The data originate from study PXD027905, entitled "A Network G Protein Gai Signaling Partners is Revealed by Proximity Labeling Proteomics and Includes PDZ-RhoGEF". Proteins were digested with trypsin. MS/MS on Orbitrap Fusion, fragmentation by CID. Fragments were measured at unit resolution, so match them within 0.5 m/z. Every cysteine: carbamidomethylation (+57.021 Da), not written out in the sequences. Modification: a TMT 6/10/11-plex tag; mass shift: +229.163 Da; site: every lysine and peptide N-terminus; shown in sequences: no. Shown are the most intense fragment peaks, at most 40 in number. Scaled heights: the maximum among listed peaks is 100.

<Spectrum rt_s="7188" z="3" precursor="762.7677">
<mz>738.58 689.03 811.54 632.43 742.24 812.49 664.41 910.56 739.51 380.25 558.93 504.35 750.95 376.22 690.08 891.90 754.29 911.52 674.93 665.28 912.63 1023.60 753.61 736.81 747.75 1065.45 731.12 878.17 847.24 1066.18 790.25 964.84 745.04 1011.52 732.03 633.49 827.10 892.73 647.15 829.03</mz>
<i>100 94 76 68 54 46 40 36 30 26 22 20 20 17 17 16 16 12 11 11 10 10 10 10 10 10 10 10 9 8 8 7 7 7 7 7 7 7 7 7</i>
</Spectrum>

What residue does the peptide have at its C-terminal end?
Lysine, i.e. K.

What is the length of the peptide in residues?
14 residues.

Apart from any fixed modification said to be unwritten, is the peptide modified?
None to report.

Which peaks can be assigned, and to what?
376.22 -> y1 +K | 504.35 -> y2 +Q | 664.41 -> y3 +C | 811.54 -> y4 +F | 910.56 -> y5 +V | 1023.60 -> y6 +L | 380.25 -> b3++ +KGD | 558.93 -> b7++ | 632.43 -> b8++ +F | 689.03 -> b9++ +L | 738.58 -> b10++ +V | 891.90 -> b12++ +FC | 665.28 -> y3 13C | 812.49 -> y4 13C | 911.52 -> y5 13C

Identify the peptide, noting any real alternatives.
KGDAASQFLVFCQK
Certainty: 99%

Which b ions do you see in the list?
b3, b7, b8, b9, b10 and b12.

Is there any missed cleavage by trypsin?
1 in total, after K1.

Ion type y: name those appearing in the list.
y1, y2, y3, y4, y5 and y6.